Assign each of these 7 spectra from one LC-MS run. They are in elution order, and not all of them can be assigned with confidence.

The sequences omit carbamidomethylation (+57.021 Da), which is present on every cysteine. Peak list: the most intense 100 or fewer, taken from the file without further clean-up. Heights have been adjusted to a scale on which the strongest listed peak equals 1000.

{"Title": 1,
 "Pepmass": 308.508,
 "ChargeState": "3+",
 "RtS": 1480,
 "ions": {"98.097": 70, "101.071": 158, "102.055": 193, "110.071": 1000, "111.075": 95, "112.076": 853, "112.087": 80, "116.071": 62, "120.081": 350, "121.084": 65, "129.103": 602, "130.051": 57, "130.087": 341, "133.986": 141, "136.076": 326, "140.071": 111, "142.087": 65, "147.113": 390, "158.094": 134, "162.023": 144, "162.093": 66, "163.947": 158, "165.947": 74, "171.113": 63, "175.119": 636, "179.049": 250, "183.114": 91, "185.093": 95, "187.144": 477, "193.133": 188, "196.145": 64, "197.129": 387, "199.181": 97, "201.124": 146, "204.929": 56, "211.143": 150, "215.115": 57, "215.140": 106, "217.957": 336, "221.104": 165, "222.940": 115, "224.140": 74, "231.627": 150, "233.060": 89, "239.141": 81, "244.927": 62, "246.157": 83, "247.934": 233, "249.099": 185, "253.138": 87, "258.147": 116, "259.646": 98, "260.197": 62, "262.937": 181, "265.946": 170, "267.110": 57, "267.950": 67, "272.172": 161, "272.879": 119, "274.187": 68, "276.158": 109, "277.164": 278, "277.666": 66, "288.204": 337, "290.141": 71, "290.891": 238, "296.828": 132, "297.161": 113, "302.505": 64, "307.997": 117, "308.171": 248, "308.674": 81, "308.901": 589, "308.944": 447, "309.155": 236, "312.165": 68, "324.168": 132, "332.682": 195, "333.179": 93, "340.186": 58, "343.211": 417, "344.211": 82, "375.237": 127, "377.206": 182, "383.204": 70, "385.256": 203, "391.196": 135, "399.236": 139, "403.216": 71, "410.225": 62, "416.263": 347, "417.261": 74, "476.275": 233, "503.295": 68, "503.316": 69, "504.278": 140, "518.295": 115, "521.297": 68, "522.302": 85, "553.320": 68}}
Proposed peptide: QLEHQLR (prob. 65%); alternatively anything else (prob. 35%)
Fragment matches: a1 101.07; E immonium 102.06; H immonium 110.07; H immonium+i 111.08; R-17 immonium 112.09; y1-17 158.09; y1 175.12; b2-18 224.14; y4^2 277.16; y4^2+i 277.67; y2 288.20; prec-18^3 302.51; y5-18^2 332.68; y3-17 399.24; y3 416.26; y4 553.32

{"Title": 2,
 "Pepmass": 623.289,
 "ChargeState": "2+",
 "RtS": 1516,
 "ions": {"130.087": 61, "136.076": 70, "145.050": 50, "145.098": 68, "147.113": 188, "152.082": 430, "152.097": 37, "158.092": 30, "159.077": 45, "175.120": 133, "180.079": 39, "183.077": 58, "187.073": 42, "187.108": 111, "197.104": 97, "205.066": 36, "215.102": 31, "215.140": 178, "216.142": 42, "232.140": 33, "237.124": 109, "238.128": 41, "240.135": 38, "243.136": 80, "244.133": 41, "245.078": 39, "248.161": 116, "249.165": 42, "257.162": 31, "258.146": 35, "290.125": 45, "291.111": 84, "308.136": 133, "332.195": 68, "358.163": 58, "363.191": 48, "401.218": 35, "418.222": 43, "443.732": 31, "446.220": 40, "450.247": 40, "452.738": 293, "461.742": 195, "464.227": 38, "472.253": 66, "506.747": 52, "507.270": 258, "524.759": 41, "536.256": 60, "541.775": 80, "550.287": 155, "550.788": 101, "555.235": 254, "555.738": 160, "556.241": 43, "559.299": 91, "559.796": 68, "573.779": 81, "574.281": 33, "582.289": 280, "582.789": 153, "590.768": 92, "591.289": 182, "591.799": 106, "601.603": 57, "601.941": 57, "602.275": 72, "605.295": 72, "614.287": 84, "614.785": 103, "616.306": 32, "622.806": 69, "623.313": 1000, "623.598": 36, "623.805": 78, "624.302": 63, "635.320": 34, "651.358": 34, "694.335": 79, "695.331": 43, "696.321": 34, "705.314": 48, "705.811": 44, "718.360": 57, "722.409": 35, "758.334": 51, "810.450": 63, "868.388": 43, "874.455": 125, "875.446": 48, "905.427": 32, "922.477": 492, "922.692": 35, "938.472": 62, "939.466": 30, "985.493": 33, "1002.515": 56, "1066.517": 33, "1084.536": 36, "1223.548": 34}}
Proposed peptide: no reliable match

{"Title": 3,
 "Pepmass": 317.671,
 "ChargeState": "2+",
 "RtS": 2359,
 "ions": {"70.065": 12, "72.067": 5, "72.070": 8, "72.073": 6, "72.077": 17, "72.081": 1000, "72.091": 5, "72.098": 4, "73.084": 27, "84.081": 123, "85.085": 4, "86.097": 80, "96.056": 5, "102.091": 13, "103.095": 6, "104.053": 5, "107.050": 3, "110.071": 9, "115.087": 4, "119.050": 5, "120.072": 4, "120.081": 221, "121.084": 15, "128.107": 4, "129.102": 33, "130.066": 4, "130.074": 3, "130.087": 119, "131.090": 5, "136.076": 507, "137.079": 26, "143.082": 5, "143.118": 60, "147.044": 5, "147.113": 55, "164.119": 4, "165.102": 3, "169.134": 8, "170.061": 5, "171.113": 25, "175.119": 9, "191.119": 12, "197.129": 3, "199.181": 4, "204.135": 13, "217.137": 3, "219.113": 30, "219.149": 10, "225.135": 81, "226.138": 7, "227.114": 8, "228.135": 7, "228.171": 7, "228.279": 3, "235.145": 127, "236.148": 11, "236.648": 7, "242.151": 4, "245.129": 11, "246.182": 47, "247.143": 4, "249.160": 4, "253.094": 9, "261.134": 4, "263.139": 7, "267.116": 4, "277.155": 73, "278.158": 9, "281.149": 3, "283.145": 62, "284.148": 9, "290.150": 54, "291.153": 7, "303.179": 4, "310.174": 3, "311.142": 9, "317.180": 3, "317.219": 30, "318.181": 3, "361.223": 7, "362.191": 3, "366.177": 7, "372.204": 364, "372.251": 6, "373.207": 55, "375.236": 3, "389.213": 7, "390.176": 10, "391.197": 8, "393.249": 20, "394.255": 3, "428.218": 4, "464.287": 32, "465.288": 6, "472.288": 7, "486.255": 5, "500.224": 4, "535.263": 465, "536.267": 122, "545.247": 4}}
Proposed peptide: no peptide assigned

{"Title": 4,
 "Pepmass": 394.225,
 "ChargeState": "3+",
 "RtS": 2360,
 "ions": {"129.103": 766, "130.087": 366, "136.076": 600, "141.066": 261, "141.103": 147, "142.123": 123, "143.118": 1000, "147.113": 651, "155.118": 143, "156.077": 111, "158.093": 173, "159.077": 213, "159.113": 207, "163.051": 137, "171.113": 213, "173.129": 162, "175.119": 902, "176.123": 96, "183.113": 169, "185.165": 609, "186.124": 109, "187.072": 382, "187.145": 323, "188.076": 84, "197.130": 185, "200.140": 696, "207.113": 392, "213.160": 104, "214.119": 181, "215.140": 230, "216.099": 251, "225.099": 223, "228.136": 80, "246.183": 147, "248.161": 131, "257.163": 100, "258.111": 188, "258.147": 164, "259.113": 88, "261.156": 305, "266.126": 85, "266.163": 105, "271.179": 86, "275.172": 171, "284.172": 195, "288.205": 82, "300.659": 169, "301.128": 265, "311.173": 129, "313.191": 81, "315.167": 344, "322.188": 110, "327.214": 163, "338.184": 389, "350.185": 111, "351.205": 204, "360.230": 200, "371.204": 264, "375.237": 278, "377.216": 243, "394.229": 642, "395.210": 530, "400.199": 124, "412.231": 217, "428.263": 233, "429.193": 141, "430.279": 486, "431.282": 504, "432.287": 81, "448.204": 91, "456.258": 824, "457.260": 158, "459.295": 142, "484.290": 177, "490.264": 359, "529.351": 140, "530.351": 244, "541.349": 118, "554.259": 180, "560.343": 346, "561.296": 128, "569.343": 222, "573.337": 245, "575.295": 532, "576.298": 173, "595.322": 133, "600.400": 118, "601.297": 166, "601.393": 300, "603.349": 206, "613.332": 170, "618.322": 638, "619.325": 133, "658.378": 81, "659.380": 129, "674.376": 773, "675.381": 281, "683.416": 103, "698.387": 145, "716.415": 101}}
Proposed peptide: AGHTRAADILR (prob. 25%); alternatively anything else (prob. 75%)
Fragment matches: y1-17 158.09; y1 175.12; y1+i 176.12; b3 266.13; y2-17 271.18; y2 288.21; y5-18 569.34

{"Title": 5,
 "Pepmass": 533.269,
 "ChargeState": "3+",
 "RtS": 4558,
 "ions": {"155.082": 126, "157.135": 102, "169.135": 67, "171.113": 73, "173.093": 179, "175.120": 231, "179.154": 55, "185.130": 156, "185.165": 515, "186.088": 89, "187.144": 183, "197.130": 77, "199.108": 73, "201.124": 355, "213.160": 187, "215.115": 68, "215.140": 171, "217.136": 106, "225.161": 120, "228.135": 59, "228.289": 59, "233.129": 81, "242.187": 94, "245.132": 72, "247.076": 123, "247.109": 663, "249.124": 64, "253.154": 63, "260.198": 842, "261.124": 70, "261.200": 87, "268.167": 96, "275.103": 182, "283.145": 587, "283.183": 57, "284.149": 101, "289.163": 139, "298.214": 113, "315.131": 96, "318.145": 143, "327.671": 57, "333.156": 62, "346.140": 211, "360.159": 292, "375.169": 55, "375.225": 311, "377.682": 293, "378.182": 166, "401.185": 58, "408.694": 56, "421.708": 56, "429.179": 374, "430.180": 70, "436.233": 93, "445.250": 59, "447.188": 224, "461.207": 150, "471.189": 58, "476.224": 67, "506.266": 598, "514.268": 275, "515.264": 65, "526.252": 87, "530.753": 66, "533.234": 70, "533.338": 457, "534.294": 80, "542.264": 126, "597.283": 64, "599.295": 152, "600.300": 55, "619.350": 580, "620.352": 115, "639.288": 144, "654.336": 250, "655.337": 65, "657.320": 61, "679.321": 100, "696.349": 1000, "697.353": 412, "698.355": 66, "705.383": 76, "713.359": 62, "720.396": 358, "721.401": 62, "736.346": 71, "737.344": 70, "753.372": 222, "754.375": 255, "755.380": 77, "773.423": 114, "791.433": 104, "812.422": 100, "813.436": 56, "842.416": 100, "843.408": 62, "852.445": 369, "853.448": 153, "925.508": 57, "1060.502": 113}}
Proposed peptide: unidentified

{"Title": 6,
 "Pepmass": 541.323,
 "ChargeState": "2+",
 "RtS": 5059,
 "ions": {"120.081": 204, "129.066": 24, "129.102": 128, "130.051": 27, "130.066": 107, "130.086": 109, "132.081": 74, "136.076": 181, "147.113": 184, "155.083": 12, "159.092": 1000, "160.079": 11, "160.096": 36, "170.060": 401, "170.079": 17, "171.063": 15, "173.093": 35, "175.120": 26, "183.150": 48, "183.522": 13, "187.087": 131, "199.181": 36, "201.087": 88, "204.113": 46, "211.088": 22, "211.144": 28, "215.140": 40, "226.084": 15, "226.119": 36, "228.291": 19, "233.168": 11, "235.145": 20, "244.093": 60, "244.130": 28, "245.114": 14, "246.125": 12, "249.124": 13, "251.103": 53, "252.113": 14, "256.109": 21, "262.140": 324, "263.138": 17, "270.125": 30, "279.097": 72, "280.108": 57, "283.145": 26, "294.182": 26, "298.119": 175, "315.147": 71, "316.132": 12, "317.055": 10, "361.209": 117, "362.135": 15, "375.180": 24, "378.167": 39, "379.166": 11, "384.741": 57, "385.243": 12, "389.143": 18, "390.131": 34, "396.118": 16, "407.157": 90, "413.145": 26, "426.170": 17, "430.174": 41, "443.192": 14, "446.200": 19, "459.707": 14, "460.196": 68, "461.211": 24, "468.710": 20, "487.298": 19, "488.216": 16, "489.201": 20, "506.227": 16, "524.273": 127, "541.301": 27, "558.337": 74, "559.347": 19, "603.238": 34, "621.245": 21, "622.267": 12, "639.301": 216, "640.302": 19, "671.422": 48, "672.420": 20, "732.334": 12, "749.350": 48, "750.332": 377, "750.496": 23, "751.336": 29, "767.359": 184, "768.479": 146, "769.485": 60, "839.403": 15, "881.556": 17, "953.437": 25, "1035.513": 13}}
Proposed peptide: AELPLAALQR (prob. 85%); alternatively anything else (prob. 15%)
Mods: none; Calculated mass: 1080.6291 Da; Bond coverage: 6 of 9; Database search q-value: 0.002
Fragment matches: a2 173.09; y1 175.12; b2 201.09; y7^2 384.74; y7^2+i 385.24; y4 487.30; y5 558.34; y6 671.42; y6+i 672.42; y7 768.48; y7+i 769.49; y8 881.56

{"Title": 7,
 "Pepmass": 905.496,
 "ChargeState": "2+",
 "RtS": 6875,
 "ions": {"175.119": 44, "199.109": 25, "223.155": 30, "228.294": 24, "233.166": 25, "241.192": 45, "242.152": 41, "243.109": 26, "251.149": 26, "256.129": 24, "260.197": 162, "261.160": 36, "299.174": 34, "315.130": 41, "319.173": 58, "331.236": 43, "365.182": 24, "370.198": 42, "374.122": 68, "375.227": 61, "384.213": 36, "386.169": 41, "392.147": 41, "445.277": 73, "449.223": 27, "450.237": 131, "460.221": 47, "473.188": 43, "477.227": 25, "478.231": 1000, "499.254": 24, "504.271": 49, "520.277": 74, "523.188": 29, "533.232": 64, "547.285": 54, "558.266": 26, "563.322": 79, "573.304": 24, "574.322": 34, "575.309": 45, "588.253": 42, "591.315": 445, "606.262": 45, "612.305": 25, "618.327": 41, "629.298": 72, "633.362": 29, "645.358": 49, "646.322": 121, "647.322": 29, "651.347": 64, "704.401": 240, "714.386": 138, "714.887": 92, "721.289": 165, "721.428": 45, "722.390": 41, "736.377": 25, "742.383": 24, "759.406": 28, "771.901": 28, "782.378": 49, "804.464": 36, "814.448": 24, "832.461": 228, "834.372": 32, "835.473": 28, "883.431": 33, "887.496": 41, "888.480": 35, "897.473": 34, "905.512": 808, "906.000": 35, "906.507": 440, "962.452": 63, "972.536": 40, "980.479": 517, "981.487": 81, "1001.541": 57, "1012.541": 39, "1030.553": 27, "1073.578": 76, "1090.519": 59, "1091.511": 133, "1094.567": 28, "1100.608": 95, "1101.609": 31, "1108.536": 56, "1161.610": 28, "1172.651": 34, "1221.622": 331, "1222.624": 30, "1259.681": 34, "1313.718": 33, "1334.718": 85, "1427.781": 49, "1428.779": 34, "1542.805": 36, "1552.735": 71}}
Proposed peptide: unassigned

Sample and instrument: The analysed material came from Bombyx mori. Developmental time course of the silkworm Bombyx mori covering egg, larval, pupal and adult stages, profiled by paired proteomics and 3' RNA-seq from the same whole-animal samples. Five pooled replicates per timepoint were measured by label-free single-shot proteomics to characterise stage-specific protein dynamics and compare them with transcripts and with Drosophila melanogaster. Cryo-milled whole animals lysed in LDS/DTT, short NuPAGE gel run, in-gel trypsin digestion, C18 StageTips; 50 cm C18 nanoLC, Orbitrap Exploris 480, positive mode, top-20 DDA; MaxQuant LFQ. Sample conditions: material: whole animal; time: pupa, day 3 post-pupation; stage: pupa. The protease used was trypsin. Spectra from Orbitrap Exploris 480, fragmentation method HCD.